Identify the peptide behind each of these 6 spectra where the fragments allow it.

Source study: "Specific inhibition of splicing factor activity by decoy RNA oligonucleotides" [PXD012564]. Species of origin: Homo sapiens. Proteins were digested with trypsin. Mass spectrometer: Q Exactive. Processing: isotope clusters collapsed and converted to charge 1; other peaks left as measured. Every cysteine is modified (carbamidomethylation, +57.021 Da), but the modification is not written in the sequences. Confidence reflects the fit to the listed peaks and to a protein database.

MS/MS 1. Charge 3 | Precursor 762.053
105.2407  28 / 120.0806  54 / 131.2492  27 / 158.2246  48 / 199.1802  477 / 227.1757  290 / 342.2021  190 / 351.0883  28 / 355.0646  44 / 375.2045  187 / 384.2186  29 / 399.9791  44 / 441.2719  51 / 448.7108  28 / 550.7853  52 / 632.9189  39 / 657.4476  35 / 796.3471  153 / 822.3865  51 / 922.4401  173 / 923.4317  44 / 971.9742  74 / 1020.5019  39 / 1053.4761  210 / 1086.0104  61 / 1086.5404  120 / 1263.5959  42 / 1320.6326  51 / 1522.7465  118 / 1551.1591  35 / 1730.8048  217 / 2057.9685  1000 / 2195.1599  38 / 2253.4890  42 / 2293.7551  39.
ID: LLDVLSGHEGPISGLCFNPMK
Confidence: high
Other contenders: none in contention
Calculated mass: 2283.1392 Da; Intensity explained: 79%; Species: Homo sapiens
What each peak is:
y3: 375.20
y6: 796.35
y9: 1053.48
y12: 1320.63
y15++: 822.39
y16: 1730.80
y17++: 922.44
y18++: 971.97
y19: 2057.97
b2: 227.18
b3: 342.20
b4: 441.27
y19-H2O++: 1020.50
b11-H2O++: 550.79
a2: 199.18
F immonium: 120.08

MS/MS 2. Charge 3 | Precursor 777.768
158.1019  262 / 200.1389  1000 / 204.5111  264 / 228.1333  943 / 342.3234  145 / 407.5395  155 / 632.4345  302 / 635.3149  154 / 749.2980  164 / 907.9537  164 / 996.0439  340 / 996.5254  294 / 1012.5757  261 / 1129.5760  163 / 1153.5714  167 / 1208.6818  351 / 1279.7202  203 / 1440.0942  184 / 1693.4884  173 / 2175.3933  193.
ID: NILPMTPVWAPVPNLNADLKK
Confidence: high
Other contenders: none in contention
Calculated mass: 2330.2821 Da; Intensity explained: 53%; Species: Homo sapiens
What each peak is:
y9: 1012.58
y11: 1208.68
y12: 1279.72
y18++: 996.04
b2: 228.13
a2: 200.14

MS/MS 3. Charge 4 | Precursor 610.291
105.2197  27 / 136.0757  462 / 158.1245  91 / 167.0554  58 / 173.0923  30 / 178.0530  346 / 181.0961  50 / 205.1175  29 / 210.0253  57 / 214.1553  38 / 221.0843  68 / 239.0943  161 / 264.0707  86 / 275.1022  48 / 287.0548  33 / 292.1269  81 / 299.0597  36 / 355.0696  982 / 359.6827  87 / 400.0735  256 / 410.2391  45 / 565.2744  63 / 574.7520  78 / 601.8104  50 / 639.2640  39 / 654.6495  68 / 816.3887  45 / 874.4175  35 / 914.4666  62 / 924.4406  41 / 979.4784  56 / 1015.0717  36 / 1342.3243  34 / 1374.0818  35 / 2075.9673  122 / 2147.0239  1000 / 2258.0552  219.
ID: YQADITDLLKEGEEDGRDQSR
Confidence: high
Other contenders: none in contention
Calculated mass: 2437.1357 Da; Intensity explained: 44%; Species: Homo sapiens
What each peak is:
y6++: 359.68
y10++: 574.75
y11++: 639.26
y14++: 816.39
y16++: 924.44
y18: 2075.97
y19: 2147.02
b2: 292.13
y20-NH3: 2258.06
b2-NH3: 275.10
Y immonium: 136.08

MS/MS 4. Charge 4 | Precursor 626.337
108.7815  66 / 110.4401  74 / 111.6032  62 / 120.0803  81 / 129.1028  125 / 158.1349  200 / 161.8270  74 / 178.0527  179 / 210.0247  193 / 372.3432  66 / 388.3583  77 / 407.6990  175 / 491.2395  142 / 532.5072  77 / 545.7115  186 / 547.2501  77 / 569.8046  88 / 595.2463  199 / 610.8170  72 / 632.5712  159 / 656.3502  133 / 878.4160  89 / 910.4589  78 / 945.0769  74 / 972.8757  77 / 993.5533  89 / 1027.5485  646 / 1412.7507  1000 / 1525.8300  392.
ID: EKDSFTAVVITGVQPEHIQYLK
Confidence: low
Other contenders: none in contention
What each peak is:
y8: 1027.55
y11++: 656.35
y12: 1412.75
y13: 1525.83
b8: 878.42
y1-H2O: 129.10
F immonium: 120.08

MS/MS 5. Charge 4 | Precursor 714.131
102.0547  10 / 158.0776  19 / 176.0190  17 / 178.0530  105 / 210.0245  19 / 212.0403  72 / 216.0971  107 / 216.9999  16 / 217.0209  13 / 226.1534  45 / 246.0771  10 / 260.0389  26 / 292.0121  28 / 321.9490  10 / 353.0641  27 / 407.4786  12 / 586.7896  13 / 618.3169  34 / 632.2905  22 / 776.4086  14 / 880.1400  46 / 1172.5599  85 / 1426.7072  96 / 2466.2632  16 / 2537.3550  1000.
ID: NTTPLPRPPPGLTNPKPSSPWSSTAPR
Confidence: low
Other contenders: none in contention
What each peak is:
y6: 618.32
y11: 1172.56
y11++: 586.79
y22+++: 776.41
y24: 2537.36
y25+++: 880.14
b2: 216.10
int. PK: 226.15

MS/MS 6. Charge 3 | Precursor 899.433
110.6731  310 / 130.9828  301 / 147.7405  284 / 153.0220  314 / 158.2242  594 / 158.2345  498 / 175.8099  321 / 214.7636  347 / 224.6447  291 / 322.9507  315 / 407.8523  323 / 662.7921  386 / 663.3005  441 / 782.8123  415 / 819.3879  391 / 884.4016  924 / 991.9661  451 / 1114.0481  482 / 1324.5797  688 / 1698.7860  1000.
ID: VIEMIQNCLASLPDDLPHSEAGMR
Confidence: low
Other contenders: none in contention
What each peak is:
y8: 884.40
y12: 1324.58
y12++: 662.79
y18++: 991.97